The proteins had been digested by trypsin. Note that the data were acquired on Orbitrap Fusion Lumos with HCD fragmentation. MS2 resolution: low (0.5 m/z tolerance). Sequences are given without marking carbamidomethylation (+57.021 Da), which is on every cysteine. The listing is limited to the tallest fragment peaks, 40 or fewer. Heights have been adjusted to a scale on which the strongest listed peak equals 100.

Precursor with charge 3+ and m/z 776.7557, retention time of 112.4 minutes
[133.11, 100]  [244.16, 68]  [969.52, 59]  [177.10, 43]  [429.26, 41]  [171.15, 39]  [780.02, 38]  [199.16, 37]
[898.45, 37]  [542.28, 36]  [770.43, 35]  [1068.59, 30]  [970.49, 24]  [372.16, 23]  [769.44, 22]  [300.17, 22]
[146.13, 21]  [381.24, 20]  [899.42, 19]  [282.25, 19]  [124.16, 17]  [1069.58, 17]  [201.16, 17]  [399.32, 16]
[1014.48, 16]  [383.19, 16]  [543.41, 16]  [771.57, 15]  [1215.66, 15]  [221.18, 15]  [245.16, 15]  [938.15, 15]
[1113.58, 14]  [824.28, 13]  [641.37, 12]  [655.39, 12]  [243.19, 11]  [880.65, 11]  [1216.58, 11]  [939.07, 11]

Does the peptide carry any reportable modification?
Yes. To report: oxidation on M11.

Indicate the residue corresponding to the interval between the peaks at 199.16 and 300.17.
gap=101.01; residue=threonine (T); residue mass=101.05

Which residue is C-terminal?
Lysine [K].

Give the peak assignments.
171.15 (a2), 199.16 (b2), 244.16 (y2), 282.25 (b3-H2O), 300.17 (b3), 372.16 (y3), 381.24 (b4-H2O), 399.32 (b4), 429.26 (y4), 542.28 (y5), 543.41 (y5 iso1), 641.37 (b6), 655.39 (y6), 769.44 (y7), 770.43 (b7), 771.57 (b7 iso1), 780.02 (y14 2+), 898.45 (y8), 899.42 (y8 iso1), 969.52 (y9), 970.49 (y9 iso1), 1014.48 (b9), 1068.59 (y10), 1069.58 (y10 iso1), 1113.58 (b10), 1215.66 (y11), 1216.58 (y11 iso1)

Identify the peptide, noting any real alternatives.
VVTVLEEPFVM[Oxidation]VAENILGQPK
Confidence in the match: secure

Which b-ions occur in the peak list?
b2, b3, b4, b6, b7, b9 and b10.

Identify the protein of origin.
Glutamate receptor ionotropic, delta-1 (Grid1, Q61627), residues 441 to 461.

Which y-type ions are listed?
y2, y3, y4, y5, y6, y7, y8, y9, y10, y11 and y14.

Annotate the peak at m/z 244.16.
mz=244.16; ion=y2; description=the last 2 residues (PK), charge 1+